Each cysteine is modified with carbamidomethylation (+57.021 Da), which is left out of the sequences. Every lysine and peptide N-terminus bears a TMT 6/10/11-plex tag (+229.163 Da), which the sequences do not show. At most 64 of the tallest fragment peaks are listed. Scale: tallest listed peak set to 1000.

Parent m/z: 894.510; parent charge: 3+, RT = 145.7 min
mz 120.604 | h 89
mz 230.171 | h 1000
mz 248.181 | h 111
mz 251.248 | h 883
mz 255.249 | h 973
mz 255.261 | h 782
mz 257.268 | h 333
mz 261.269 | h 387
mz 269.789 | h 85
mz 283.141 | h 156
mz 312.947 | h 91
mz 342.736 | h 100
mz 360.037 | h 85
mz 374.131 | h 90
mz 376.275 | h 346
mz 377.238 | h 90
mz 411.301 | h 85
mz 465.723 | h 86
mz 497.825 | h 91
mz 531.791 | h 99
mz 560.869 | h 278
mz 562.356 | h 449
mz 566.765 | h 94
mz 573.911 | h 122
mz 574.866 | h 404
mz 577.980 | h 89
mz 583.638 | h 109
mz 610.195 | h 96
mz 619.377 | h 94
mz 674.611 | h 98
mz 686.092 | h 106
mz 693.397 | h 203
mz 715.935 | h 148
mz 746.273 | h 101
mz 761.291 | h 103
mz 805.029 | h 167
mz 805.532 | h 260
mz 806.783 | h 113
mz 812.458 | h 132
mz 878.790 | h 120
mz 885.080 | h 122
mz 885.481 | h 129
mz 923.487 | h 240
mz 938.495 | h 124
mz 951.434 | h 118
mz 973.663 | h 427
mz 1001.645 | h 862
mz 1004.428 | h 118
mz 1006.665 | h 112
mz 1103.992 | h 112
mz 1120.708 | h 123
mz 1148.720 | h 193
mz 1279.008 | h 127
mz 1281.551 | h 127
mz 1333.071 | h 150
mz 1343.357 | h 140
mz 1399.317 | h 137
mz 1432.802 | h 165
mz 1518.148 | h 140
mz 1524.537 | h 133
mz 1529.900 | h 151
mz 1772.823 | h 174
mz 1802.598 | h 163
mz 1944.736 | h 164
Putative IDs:
* FAKPVFPGQSLQTEMWK (prob. 99%)
Calculated monoisotopic mass: 2680.5020 Da
Bonds covered: 9 of 16
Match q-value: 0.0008
Measured neutral mass: 2680.508 Da
Order taken from the database: A2-K3, P4-V5, P7-Q9, S10-Q12, T13-E14
Ion assignments:
mz 120.604 | h 89 | label unknown
mz 230.171 | h 1000 | label whole tag
mz 248.181 | h 111 | label unknown
mz 251.248 | h 883 | label unknown
mz 255.249 | h 973 | label unknown
mz 255.261 | h 782 | label unknown
mz 257.268 | h 333 | label unknown
mz 261.269 | h 387 | label unknown
mz 269.789 | h 85 | label unknown
mz 283.141 | h 156 | label int(PGQ)
mz 312.947 | h 91 | label unknown
mz 342.736 | h 100 | label unknown
mz 360.037 | h 85 | label unknown
mz 374.131 | h 90 | label unknown
mz 376.275 | h 346 | label y1
mz 377.238 | h 90 | label b1
mz 411.301 | h 85 | label unknown
mz 465.723 | h 86 | label unknown
mz 497.825 | h 91 | label unknown
mz 531.791 | h 99 | label unknown
mz 560.869 | h 278 | label unknown
mz 562.356 | h 449 | label y2
mz 566.765 | h 94 | label unknown
mz 573.911 | h 122 | label unknown
mz 574.866 | h 404 | label b6^2
mz 577.980 | h 89 | label unknown
mz 583.638 | h 109 | label unknown
mz 610.195 | h 96 | label unknown
mz 619.377 | h 94 | label unknown
mz 674.611 | h 98 | label unknown
mz 686.092 | h 106 | label unknown
mz 693.397 | h 203 | label y3
mz 715.935 | h 148 | label b9^2
mz 746.273 | h 101 | label unknown
mz 761.291 | h 103 | label unknown
mz 805.029 | h 167 | label unknown
mz 805.532 | h 260 | label b3
mz 806.783 | h 113 | label unknown
mz 812.458 | h 132 | label unknown
mz 878.790 | h 120 | label unknown
mz 885.080 | h 122 | label unknown
mz 885.481 | h 129 | label unknown
mz 923.487 | h 240 | label y5
mz 938.495 | h 124 | label unknown
mz 951.434 | h 118 | label unknown
mz 973.663 | h 427 | label a5
mz 1001.645 | h 862 | label b5
mz 1004.428 | h 118 | label unknown
mz 1006.665 | h 112 | label unknown
mz 1103.992 | h 112 | label unknown
mz 1120.708 | h 123 | label unknown
mz 1148.720 | h 193 | label b6
mz 1279.008 | h 127 | label unknown
mz 1281.551 | h 127 | label unknown
mz 1333.071 | h 150 | label unknown
mz 1343.357 | h 140 | label unknown
mz 1399.317 | h 137 | label unknown
mz 1432.802 | h 165 | label unknown
mz 1518.148 | h 140 | label unknown
mz 1524.537 | h 133 | label unknown
mz 1529.900 | h 151 | label unknown
mz 1772.823 | h 174 | label unknown
mz 1802.598 | h 163 | label unknown
mz 1944.736 | h 164 | label unknown

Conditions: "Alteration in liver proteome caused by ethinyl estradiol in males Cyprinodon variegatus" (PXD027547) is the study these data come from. Source organism: Cyprinodon variegatus. Experimental condition: run type: fraction series; material: liver; sex: male; TMT mix: 5 ethinyl estradiol 100 ng/L pools and 5 solvent control (DMSO) pools; time: 7 days exposure. The sample was digested using trypsin. Data acquired on LTQ Orbitrap Elite.